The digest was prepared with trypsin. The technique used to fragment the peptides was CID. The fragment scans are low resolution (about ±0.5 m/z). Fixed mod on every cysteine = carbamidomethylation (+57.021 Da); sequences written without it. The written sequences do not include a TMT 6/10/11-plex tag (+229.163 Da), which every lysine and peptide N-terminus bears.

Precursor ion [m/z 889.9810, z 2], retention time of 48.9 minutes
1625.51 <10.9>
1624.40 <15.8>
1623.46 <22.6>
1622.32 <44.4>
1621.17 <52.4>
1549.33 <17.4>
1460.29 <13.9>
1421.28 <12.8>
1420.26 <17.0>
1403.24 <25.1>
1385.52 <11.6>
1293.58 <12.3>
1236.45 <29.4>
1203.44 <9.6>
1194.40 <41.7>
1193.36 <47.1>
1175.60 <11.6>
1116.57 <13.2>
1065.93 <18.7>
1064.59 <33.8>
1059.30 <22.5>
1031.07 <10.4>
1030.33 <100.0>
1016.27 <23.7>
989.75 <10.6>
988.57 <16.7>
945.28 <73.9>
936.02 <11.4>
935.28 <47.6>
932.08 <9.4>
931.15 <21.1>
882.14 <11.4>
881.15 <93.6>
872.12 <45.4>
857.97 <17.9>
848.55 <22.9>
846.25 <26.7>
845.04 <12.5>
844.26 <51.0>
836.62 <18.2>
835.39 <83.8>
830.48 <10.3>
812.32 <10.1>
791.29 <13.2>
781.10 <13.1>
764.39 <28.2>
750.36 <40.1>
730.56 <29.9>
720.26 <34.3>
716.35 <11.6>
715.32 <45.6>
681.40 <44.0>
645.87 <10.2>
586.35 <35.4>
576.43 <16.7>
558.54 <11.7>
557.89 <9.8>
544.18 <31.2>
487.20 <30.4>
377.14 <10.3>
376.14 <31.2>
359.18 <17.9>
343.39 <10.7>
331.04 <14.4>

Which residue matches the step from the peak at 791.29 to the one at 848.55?
The two peaks differ by 57.26; this matches glycine (G), residue mass 57.02.

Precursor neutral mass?
1777.947 Da, from (m/z − 1.00728) × 2.

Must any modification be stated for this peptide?
No reportable modification.

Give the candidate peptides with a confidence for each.
1. EQVEESGAGSSLK, 0.99

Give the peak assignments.
331.04 (a1), 359.18 (b1 or y1-17), 376.14 (y1), 377.14 (y1 isotope), 487.20 (b2), 576.43 (y3), 586.35 (b3), 715.32 (b4), 716.35 (b4 isotope), 720.26 (y5), 791.29 (y6), 844.26 (b5), 848.55 (y7), 881.15 (p-18(2+)), 931.15 (b6), 932.08 (b6 isotope), 935.28 (y8), 988.57 (b7), 989.75 (b7 isotope), 1059.30 (b8), 1064.59 (y9), 1116.57 (b9), 1193.36 (y10), 1194.40 (y10 isotope), 1203.44 (b10), 1385.52 (b12-18)

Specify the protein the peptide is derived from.
Golgb1 protein (Golgb1, B2RWW2, Mus musculus), residues 948 to 960.

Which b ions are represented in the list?
b2, b3, b4, b5, b6, b7, b8, b9 and b10.